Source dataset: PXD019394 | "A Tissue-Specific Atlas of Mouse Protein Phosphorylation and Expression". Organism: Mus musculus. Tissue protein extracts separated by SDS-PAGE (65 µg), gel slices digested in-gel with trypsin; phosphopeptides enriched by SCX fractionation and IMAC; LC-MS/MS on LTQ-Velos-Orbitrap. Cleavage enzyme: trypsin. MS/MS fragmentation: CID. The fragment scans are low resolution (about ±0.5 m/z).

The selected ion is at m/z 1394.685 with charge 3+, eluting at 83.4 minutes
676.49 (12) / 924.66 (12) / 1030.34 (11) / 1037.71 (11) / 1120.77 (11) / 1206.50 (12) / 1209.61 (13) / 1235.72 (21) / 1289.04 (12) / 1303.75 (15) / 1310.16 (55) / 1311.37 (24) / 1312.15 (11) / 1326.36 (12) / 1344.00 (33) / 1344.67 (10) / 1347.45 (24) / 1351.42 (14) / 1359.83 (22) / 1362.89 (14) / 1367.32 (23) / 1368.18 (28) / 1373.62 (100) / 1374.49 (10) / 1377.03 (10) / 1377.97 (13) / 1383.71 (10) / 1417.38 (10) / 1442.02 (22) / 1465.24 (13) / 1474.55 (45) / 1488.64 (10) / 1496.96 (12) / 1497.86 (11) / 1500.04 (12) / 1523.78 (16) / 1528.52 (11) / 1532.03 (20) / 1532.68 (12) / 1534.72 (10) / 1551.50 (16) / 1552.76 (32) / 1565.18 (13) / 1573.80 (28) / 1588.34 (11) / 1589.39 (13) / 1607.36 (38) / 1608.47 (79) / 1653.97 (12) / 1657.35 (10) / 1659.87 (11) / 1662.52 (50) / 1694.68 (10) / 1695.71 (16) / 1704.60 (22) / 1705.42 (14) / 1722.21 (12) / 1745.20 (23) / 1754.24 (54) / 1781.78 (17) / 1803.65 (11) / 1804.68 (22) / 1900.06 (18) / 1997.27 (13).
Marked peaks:
1037.71: y9+
1209.61: y11+ +TA
1344.00: y25++
1417.38: y26++ +F
1474.55: y27++ +N
1532.03: y28++ +D
1588.34: y29++ +L
1653.97: y30++ +M
1704.60: y31++ +T
1754.24: y32++ +V
1803.65: y33++ +V
1347.45: y37+++
676.49: b7+
1120.77: b11+
1235.72: b12+ +D
1694.68: b16+
1030.34: b19++ +NLH
1359.83: b25++
1534.72: y15-NH3+
924.66: y8+ or b26-H2O+++
Putative IDs:
* AALPSHVVTMLDNFPTNLHPM[Oxidation]SQLSAAITALNSESNFAR 90%
Modifications: oxidation on M21
Intensity explained: 29%
Cleavages seen: 15 of 38
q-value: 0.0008
Source protein: Citrate synthase, mitochondrial (Cs, Q9CZU6)
Species: Mus musculus
Precursor neutral mass: 4181.033 Da